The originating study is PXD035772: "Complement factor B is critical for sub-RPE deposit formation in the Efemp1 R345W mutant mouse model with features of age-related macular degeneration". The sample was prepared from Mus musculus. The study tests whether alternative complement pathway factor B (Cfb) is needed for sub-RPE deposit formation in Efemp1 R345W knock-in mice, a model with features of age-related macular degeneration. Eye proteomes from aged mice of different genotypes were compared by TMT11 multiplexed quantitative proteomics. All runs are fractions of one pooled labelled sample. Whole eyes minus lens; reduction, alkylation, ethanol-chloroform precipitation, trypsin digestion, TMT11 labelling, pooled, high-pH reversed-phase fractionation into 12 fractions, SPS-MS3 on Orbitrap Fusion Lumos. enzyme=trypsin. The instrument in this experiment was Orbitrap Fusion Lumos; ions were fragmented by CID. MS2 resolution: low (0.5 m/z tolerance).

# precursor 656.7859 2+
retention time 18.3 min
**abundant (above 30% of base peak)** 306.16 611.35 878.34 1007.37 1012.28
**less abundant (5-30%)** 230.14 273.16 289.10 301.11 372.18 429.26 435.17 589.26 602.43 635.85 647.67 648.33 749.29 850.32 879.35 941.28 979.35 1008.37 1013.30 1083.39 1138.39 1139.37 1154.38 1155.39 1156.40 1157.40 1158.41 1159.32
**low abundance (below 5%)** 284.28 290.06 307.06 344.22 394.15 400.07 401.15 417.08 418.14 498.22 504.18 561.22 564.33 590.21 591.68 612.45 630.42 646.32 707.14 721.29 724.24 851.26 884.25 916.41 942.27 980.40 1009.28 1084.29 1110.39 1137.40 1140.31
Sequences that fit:
1. [TMT6plex]-AAGC[Carbamidomethyl]C[Carbamidomethyl]EEMR: 99%
PTMs: a TMT 6/10/11-plex tag on the N-terminus, carbamidomethylation on C4 and carbamidomethylation on C5
Chemical formula: C47[13C]4H86N15[15N]O18S3
Monoisotopic mass: 1311.5573 Da
Mass error: -0.0 ppm
Backbone bonds with an ion: 8 of 8
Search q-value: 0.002
Protein match: Angiopoietin-related protein 7 (Angptl7, Q8R1Q3)
Residues: 33-41
Taxon: Mus musculus
Precursor neutral mass: 1311.557 Da
Stretches of unproven order: none
Interpreted peaks: 1007.37 (b7), 306.16 (y2), 878.34 (b6), 1012.28 (y8), 1008.37 (b7 isotope), 941.28 (y7), 1138.39 (b8), 435.17 (y3), 589.26 (b4), 301.11 (b1), 749.29 (b5), 372.18 (b2), 979.35 (a7), 879.35 (b6 isotope), 1013.30 (y8 isotope), 289.10 (y2-NH3), 850.32 (a6), 1139.37 (b8 isotope), 273.16 (a1), 647.67 (precursor-H2O²⁺), 429.26 (b3), 942.27 (y7 isotope), 344.22 (a2), 724.24 (y5), 1110.39 (a8), 721.29 (a5), 884.25 (y6), 401.15 (a3), 561.22 (a4), 590.21 (b4 isotope), 417.08 (y3-H2O), 564.33 (y4)